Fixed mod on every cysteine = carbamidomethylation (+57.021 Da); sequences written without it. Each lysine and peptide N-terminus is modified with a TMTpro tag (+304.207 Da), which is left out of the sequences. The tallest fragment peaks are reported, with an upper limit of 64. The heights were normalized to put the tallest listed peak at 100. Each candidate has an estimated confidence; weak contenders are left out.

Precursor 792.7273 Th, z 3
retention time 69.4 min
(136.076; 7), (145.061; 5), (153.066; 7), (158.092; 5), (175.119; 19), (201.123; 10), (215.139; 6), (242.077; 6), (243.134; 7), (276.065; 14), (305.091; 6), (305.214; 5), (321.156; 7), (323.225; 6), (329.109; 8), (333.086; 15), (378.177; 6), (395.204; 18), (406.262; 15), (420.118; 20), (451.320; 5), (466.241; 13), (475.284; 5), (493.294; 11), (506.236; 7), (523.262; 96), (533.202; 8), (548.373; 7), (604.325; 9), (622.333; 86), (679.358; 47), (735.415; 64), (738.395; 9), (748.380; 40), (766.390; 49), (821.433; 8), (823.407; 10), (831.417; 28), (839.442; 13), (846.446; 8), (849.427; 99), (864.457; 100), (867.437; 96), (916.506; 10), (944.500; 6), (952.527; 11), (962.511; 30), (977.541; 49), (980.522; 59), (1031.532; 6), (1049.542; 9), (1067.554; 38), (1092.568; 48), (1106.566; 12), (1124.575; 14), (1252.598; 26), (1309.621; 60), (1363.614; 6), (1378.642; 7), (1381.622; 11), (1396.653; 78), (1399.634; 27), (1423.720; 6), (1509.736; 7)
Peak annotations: 175.12 [y1 +R], 395.20 [y3 +GY], 466.24 [y4 +A], 523.26 [y5 +G], 735.42 [y7 +LV], 864.46 [y8 +E], 977.54 [y9 +I], 1092.57 [y10 +D], 1252.60 [y11 +C], 1309.62 [y12 +G], 1396.65 [y13 +S], 1509.74 [y14 +L], 406.26 [b1 +T], 493.29 [b2 +S], 622.33 [b3 +E], 679.36 [b4 +G], 766.39 [b5 +S], 867.44 [b6 +T], 980.52 [b7 +L], 1067.55 [b8 +S], 1124.58 [b9 +G], 1399.63 [b11 +CD], 158.09 [y1-NH3], 321.16 [y2-NH3], 378.18 [y3-NH3], 506.24 [y5-NH3], 846.45 [y8-H2O], 1378.64 [y13-H2O], 475.28 [b2-H2O], 604.33 [b3-H2O], 748.38 [b5-H2O], 962.51 [b7-H2O], 1049.54 [b8-H2O], 1106.57 [b9-H2O], 1381.62 [b11-H2O], 738.40 [a5], 839.44 [a6], 952.53 [a7], 145.06 [internal GS], 201.12 [internal LS], 215.14 [internal TL], 243.13 [internal IE], 276.07 [internal CD], 305.09 [internal SGC], 333.09 [internal GCD], 420.12 [internal SGCD], 136.08 [Y immonium], 305.21 [tag ion]
Plausible peptides:
* TSEGSTLSGCDIELVGAGYR (0.99)
Precursor mass error: +0.1 ppm
Intensity explained: 85%
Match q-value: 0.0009
Peptide ends: one end was not made by the enzyme

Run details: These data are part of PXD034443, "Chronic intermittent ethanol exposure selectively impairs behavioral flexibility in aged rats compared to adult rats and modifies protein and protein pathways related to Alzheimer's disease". The analysed material came from Rattus norvegicus. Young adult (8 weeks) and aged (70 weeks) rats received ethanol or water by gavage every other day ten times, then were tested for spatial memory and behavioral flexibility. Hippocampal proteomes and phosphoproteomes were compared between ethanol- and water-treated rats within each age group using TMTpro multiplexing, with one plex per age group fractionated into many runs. Conditions of this sample: material: hippocampus; time: aged (70 weeks old at start); tmt mix: ethanol gavage and water gavage rats; fraction: 15. Digestion: trypsin. Acquisition was done on Q Exactive HF.